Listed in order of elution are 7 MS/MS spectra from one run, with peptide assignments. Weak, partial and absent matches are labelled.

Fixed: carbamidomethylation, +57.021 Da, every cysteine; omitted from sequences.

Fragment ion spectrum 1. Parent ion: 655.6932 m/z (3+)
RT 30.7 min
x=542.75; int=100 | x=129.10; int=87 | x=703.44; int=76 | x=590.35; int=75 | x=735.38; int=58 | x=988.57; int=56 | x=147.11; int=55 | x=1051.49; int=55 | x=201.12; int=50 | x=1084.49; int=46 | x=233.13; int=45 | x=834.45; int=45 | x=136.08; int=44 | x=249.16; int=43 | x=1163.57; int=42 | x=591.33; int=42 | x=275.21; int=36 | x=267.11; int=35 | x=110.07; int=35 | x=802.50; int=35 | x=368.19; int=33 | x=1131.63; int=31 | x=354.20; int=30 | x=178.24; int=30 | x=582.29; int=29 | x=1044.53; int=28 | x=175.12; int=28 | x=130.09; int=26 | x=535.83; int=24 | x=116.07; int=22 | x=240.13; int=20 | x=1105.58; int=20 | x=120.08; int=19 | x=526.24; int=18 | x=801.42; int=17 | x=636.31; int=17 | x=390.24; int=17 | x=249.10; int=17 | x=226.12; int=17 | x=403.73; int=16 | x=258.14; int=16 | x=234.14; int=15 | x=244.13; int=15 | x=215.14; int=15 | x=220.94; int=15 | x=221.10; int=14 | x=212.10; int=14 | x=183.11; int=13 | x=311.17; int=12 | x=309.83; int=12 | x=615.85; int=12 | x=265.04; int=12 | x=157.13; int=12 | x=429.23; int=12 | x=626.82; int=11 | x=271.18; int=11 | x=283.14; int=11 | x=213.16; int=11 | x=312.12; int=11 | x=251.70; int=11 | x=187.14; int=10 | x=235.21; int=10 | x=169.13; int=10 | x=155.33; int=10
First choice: IQEHQVVE(+14.02)GEVISIDKK
How sure: 0.90
Close rivals: n/a
Assigned peaks: 110.07 immonium H | 129.10 y1-H2O | 130.09 y1-NH3 | 147.11 y1 | 275.21 y2 | 368.19 b6++ | 390.24 y3 | 582.29 b10++ | 590.35 y5 | 615.85 y11++ | 636.31 b5 | 703.44 y6 | 735.38 b6 | 802.50 y7 | 834.45 b7 | 988.57 y9 | 1131.63 y10 | 1163.57 b10

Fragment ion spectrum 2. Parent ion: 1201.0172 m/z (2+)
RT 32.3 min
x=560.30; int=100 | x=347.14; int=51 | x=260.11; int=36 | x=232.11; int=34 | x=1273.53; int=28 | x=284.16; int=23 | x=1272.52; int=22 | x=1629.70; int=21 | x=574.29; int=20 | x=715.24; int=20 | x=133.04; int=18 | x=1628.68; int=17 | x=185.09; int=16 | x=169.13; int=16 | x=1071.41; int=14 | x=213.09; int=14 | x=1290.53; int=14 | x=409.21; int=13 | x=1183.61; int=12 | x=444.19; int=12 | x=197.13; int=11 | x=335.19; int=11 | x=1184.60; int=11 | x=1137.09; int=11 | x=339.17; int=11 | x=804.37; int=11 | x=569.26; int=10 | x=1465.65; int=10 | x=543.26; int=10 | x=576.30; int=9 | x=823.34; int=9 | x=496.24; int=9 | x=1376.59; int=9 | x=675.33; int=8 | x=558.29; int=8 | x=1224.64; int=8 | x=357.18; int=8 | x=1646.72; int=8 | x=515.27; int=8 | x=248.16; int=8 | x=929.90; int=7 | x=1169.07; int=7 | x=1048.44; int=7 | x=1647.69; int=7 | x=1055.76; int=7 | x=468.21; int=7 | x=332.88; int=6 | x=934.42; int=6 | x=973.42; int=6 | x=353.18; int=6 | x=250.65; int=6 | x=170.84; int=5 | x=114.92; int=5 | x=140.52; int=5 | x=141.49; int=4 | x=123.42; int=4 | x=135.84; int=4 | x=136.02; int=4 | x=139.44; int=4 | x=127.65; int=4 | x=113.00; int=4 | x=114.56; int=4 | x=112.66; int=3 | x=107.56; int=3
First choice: CVSPVPDPSATP(+15.99)EDEEDPQSTK
How sure: 0.75
Close rivals: none of these, 0.25
Assigned peaks: 133.04 a1 | 169.13 int PV-CO | 185.09 int SP | 197.13 int PV | 213.09 int PD | 232.11 a2 | 248.16 y2 | 260.11 b2 | 284.16 int VSP | 335.19 y3 | 347.14 b3 | 357.18 int PSAT | 409.21 int PVPD | 444.19 b4 | 468.21 int PDPSA | 515.27 a5 | 543.26 b5 | 560.30 y5 | 569.26 int PDPSAT | 675.33 y6 | 804.37 y7 | 929.90 y17++ | 1048.44 y9 | 1272.52 y11-H2O | 1273.53 y11-H2O iso1 | 1290.53 y11 | 1628.68 y15-H2O | 1629.70 y15-NH3 | 1646.72 y15

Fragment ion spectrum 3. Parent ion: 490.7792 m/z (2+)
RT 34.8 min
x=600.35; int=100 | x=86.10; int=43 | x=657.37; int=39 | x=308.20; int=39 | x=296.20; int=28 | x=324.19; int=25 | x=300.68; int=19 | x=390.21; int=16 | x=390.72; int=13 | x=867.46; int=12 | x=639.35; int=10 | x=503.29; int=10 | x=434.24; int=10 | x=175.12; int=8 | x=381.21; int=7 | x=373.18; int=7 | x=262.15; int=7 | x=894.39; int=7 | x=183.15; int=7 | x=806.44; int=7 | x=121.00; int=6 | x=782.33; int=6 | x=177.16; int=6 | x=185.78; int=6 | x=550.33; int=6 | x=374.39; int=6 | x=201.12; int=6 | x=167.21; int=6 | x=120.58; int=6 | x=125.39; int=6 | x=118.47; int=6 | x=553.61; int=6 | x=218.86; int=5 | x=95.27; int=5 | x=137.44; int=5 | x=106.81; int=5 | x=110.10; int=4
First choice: LD(-18.01)IGPIQSR
How sure: 0.90
Close rivals: n/a
Assigned peaks: 86.10 immonium L/I | 175.12 y1 | 262.15 y2 | 296.20 a3 | 300.68 y5++ | 324.19 b3 | 373.18 y3-NH3 | 381.21 b4 | 390.21 y3 | 434.24 y8++ | 503.29 y4 | 600.35 y5 | 639.35 y6-H2O | 657.37 y6 | 806.44 b8 | 867.46 y8

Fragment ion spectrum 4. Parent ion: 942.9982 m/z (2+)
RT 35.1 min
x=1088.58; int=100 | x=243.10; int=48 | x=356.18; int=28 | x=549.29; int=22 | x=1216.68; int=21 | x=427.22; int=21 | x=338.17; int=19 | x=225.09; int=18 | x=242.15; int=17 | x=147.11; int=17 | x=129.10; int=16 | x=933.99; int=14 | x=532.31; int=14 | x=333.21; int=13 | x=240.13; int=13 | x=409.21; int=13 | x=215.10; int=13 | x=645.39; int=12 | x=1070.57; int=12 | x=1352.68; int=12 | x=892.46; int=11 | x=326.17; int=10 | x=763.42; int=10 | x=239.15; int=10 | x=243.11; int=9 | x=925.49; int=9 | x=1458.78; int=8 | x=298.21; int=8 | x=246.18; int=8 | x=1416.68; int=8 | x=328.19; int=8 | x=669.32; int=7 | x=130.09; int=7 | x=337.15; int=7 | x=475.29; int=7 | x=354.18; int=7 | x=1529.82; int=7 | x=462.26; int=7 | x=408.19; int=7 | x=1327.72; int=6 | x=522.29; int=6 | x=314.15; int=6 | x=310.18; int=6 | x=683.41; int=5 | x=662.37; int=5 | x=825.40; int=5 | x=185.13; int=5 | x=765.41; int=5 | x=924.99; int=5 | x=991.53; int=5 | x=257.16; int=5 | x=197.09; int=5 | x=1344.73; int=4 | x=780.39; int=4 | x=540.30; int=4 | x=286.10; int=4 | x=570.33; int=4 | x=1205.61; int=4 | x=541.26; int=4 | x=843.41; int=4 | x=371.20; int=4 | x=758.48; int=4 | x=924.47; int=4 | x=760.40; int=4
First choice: (+42.01)-EALANQKPVETISESVK
How sure: 0.75
Close rivals: none of these, 0.25
Assigned peaks: 129.10 y1-H2O | 130.09 y1-NH3 | 147.11 y1 | 185.13 int AL | 215.10 a2 | 225.09 b2-H2O | 243.10 b2 | 243.11 int NQ | 246.18 y2 | 257.16 int QK | 314.15 int ANQ | 326.17 int PVE | 328.19 a3 | 333.21 y3 | 338.17 b3-H2O | 356.18 b3 | 371.20 int NQK | 409.21 b4-H2O | 427.22 b4 | 462.26 y4 | 540.30 int PVETI | 541.26 b5 | 549.29 y5 | 662.37 y6 | 669.32 b6 | 763.42 y7 | 765.41 y14++ | 780.39 b7-NH3 | 892.46 y8 | 933.99 precursor-H2O++ | 991.53 y9 | 1070.57 y10-H2O | 1088.58 y10 | 1205.61 b11-H2O | 1216.68 y11 | 1327.72 y12-NH3 | 1344.73 y12 | 1458.78 y13 | 1529.82 y14

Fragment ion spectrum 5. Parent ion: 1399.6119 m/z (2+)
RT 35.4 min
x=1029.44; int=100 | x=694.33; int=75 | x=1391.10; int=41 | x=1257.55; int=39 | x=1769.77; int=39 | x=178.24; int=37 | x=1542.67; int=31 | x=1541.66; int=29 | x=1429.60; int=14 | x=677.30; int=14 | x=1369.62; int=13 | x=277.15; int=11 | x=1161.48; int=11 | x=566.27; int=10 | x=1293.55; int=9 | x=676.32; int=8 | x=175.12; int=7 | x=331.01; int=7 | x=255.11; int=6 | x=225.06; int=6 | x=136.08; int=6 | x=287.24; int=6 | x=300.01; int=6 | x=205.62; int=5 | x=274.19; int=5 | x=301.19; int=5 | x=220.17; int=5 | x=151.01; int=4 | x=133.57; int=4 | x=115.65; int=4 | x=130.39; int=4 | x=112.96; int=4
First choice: IYAEAGW(+15.99)NRYEGDLDGYDQGYGNR
How sure: 0.35
Close rivals: none of these, 0.65
Assigned peaks: 136.08 immonium Y | 175.12 y1 | 277.15 b2 | 566.27 y5 | 677.30 y6-NH3 | 694.33 y6 | 1029.44 y9 | 1161.48 y20++ | 1257.55 y11 | 1369.62 b11 | 1391.10 precursor-NH3++ | 1429.60 y13 | 1541.66 b13 | 1542.67 b13 iso1 | 1769.77 b15

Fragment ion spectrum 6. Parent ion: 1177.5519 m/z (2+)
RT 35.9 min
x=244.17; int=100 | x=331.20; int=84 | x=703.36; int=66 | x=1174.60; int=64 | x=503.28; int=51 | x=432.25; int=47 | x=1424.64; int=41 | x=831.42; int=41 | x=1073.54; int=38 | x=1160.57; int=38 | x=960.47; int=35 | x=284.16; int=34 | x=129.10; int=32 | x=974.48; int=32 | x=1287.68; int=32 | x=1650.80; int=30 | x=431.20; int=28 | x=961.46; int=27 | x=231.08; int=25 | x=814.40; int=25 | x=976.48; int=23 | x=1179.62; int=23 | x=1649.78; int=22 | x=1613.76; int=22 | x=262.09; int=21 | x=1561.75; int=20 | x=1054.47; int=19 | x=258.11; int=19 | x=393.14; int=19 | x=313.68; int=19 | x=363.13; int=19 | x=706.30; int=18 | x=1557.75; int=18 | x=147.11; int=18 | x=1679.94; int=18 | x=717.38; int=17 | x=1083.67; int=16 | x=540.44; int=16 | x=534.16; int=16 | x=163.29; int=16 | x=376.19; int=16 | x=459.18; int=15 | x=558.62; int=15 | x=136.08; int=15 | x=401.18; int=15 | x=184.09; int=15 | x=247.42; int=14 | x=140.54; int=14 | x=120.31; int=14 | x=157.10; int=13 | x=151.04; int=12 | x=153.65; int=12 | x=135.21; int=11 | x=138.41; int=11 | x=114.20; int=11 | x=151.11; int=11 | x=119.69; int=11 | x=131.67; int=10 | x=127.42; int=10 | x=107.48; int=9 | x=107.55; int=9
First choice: LSTM(+15.99)NE(+14.02)SNCITLEQGE(+14.02)ATSPK
How sure: 0.85
Close rivals: none of these, 0.15
Assigned peaks: 129.10 y1-H2O | 147.11 y1 | 244.17 y2 | 258.11 int NE(+14.02) | 262.09 int M(+15.99)N | 284.16 b3-H2O | 331.20 y3 | 363.13 int TM(+15.99)N | 431.20 b4-H2O | 432.25 y4 | 459.18 int NE(+14.02)SN | 503.28 y5 | 703.36 y7 | 706.30 b6 | 814.40 y8-NH3 | 831.42 y8 | 960.47 y9 | 1073.54 y10 | 1174.60 y11 | 1287.68 y12 | 1561.75 y14

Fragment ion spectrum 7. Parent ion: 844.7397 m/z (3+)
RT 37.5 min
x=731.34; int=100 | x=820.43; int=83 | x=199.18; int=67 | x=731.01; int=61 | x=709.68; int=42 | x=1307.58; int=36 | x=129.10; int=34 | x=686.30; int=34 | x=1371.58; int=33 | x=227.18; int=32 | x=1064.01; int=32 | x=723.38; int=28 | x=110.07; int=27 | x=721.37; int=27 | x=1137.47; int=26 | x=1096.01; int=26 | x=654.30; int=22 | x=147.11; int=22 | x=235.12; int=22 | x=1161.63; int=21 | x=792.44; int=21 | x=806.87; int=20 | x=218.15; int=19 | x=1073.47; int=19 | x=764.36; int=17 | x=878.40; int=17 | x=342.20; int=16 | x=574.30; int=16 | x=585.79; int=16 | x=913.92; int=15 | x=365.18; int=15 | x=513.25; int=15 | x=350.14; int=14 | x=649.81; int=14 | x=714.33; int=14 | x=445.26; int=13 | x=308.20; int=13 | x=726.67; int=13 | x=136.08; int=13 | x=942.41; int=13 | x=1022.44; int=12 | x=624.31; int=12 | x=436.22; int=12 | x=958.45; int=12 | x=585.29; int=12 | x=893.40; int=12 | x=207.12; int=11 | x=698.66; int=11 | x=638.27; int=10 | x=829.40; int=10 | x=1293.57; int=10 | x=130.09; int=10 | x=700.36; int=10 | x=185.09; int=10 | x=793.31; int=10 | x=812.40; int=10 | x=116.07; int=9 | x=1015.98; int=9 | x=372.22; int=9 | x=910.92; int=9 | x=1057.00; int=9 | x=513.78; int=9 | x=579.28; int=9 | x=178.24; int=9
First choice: LLDPPLHEFVPHDEEGQE(+14.02)AM(+15.99)AK
How sure: 0.90
Close rivals: n/a
Assigned peaks: 110.07 immonium H | 129.10 y1-H2O | 130.09 y1-NH3 | 147.11 y1 | 199.18 a2 | 218.15 y2 | 227.18 b2 | 308.20 int PPL | 342.20 b3 | 350.14 int PHD | 365.18 y3 | 372.22 y4-CH4SO | 436.22 y4 | 445.26 int PPLH | 513.25 int HEFV | 574.30 int PPLHE | 579.28 y5 | 624.31 int PLHEF | 654.30 y12-CH4SO++ | 686.30 y12++ | 700.36 y7-CH4SO | 721.37 int PPLHEF | 723.38 int PLHEFV | 731.01 y19+++ | 731.34 y19+++ iso1 | 764.36 y7 | 829.40 y8-CH4SO | 893.40 y8 | 942.41 y16++ | 958.45 y9-CH4SO | 1022.44 y9 | 1064.01 y19-CH4SO++ | 1073.47 y10-CH4SO | 1096.01 y19++ | 1137.47 y10 | 1161.63 b10 | 1307.58 y12-CH4SO | 1371.58 y12

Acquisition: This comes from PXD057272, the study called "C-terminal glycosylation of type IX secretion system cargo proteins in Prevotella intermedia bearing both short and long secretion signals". Sample from Prevotella intermedia ATCC 25611 = DSM 20706. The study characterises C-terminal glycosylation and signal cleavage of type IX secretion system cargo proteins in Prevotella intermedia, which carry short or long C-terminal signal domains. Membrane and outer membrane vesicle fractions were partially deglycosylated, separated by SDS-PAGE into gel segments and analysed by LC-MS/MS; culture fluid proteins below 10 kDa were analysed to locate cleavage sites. Sample details: strain: ATCC 25611; medium: brain-heart infusion and tryptic soy broth with hemin, vitamin K and cysteine; time: 24 h growth. Digest: trypsin. Acquisition instrument: Orbitrap Fusion Lumos.